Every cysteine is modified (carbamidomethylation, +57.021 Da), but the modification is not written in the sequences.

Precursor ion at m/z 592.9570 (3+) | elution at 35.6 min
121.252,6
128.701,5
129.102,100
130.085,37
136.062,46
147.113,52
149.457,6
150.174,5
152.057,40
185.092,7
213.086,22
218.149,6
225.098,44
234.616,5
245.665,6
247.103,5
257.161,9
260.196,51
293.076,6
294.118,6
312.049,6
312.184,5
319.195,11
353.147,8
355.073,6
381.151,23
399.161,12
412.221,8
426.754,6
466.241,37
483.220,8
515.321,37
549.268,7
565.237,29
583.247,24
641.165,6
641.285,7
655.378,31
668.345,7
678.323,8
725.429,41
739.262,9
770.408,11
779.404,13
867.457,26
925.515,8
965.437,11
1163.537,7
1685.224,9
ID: KQS[+79.9663]EADLAEPRPDLK, probable
Formula: C72H122N21O29P
Monoisotopic mass: 1775.8455 Da
Explained intensity: 41%
Cleavages seen: 6 of 14
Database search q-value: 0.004
From protein: Layilin (Layn, Q8C351)
Location: 297-311
Neutral mass: 1775.849 Da
Annotation: 147.113 -> y1 +K; 260.196 -> y2 +L; 725.429 -> y6; 925.515 -> y8 +AE; 257.161 -> b2 +KQ; 739.262 -> b6; 129.102 -> y1-H2O; 130.085 -> y1-NH3; 668.345 -> y12-H2O++; 641.285 -> b6-H3PO4; 466.241 -> internal PRPD

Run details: Taxon: Mus musculus. Lysis in 8 M urea/HEPES with phosphatase inhibitors, reduction with DTT, alkylation with iodoacetamide, immobilized trypsin digestion, AssayMAP Bravo desalting and TiO2 phosphopeptide enrichment; LC-MS/MS on a Q Exactive. Sample details: extract: phosphopeptides (titanium dioxide enrichment). Proteins were subjected to digestion with trypsin. MS/MS acquired on Q Exactive.